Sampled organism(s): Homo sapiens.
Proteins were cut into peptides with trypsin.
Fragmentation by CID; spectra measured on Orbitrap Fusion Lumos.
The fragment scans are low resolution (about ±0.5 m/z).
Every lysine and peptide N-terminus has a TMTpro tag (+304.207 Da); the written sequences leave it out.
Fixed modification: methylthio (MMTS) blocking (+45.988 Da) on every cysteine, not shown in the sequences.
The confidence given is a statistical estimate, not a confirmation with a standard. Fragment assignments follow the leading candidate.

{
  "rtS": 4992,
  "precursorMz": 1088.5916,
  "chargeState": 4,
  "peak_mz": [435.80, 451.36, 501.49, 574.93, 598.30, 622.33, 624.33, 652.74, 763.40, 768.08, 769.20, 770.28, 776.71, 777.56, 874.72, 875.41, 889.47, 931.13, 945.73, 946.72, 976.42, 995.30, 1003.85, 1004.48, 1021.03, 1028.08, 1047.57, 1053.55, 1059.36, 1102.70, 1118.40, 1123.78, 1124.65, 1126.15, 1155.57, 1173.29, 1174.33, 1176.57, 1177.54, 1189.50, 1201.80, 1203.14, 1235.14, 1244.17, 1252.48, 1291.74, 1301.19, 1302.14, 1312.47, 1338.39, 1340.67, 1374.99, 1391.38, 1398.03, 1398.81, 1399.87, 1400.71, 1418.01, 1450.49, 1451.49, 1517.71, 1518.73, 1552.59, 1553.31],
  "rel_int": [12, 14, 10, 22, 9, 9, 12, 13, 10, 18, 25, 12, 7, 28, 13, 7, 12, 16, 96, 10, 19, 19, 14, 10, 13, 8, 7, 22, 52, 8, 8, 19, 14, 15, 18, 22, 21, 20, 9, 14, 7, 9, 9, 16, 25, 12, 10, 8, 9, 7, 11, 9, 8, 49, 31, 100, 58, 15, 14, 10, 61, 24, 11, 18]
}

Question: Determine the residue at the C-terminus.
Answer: Residue: lysine (K).

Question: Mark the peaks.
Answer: y1 (451.36), y2 (598.30), y5 (889.47), y6 (976.42), y7 (1047.57), y8 (1176.57), y9 (1291.74), y11 (1517.71), y28³⁺ (1235.14), b14²⁺ (874.72), b15²⁺ (931.13), b16²⁺ (995.30), b18²⁺ (1123.78), b20²⁺ (1201.80), b21²⁺ (1418.01), b21³⁺ (945.73), b23³⁺ (1021.03), b26³⁺ (1126.15), b29³⁺ (1203.14), b31³⁺ (1301.19), y22³⁺ or y13²⁺ (1003.85), b17²⁺ or b24³⁺ (1059.36), b19²⁺ or y16-H2O²⁺ (1173.29), y8+i (1177.54), y11+i (1518.73)

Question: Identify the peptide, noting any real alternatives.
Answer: LSGSARPQELVGTFIQQEVGKPEDEASGSFFK - near certain, 99%